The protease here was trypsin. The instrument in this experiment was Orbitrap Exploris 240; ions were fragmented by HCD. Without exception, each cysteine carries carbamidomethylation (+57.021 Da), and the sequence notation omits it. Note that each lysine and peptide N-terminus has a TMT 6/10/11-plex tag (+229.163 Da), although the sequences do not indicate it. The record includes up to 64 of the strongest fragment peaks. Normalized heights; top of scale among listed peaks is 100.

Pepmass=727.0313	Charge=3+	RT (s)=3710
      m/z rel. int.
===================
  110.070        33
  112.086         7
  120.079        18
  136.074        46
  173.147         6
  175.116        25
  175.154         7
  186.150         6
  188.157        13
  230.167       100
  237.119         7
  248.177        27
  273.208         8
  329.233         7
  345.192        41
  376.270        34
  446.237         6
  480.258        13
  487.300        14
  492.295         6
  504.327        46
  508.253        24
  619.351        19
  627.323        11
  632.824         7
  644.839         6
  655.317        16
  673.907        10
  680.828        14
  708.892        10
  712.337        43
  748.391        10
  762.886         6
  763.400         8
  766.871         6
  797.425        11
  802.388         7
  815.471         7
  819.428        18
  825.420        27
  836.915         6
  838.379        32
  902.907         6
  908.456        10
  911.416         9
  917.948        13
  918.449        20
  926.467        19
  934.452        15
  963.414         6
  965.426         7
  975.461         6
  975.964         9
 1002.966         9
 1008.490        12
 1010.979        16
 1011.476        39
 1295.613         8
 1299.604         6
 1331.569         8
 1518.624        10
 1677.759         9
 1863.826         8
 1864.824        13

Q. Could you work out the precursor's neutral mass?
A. 2178.072 Da, the result of (m/z minus 1.00728) times 3.

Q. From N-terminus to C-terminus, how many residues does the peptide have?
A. Peptide length = 14 residues.

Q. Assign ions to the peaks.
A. imm R-NH3 (112.086), imm F (120.079), imm Y (136.074), intact tag (230.167), b1 (345.192), y1 (376.270), a2 (480.258), y2-NH3 (487.300), y2 (504.327), b2 (508.253), y3 (619.351), a3 (627.323), b3 (655.317), b9²⁺ (680.828), b4 (712.337), y4 (748.391), y11²⁺ (762.886), a5 (797.425), y5 (819.428), b5 (825.420), b12²⁺ (838.379), b6-H2O (908.456), y13²⁺ (917.948), y13²⁺ M+1 (918.449), b6 (926.467), y6 (934.452)

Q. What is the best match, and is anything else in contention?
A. DYFGLTYRDAEN(+0.98)QK - 0.99